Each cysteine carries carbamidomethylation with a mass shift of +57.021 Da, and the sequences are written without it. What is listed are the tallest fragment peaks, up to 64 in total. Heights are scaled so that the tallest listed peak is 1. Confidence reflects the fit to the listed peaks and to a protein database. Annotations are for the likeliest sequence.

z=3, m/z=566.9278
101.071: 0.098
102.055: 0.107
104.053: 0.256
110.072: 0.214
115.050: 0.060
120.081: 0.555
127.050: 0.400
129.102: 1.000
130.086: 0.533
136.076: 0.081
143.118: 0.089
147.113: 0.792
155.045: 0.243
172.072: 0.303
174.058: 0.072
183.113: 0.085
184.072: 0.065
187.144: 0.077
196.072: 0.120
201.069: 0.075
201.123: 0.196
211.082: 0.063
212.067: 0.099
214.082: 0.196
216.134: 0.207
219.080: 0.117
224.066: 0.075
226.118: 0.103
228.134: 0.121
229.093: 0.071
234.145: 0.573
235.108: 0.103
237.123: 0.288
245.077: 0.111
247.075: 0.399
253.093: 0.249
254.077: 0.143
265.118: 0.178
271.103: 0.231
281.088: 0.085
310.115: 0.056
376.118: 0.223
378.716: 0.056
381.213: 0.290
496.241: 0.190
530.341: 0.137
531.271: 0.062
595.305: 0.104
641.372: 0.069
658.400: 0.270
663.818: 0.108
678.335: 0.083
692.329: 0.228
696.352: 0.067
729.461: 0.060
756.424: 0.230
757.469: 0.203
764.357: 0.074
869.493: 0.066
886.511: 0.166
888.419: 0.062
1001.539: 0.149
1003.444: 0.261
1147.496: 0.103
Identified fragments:
- 102.055: imm. E
- 120.081: imm. F
- 129.102: y1-H2O
- 130.086: y1-NH3
- 147.113: y1
- 155.045: b2-NH3
- 172.072: b2
- 211.082: b3-H2O
- 212.067: b3-NH3
- 216.134: y2-H2O
- 229.093: b3
- 234.145: y2
- 381.213: y3
- 496.241: y4
- 595.305: y5
- 663.818: y12²⁺
- 692.329: y13²⁺
- 696.352: y6
- 764.357: y15²⁺
Putative peptide: GNGSGGSRENSTVDFSK
Probability: 0.99
Alternatives: n/a
Chemical formula: C67H107N23O29; Precursor error: +0.6 ppm; Explained intensity: 46%; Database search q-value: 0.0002; Protein: Sodium bicarbonate cotransporter 3 (Slc4a7, Q8BTY2); Position in protein: 265-281; Protein's organism: Mus musculus

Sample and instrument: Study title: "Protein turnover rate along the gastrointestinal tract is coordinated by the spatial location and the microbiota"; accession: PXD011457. The sample originates from Mus musculus. Sample conditions: fraction: SAX fraction pH 11. Digested with trypsin. Frag. method: HCD.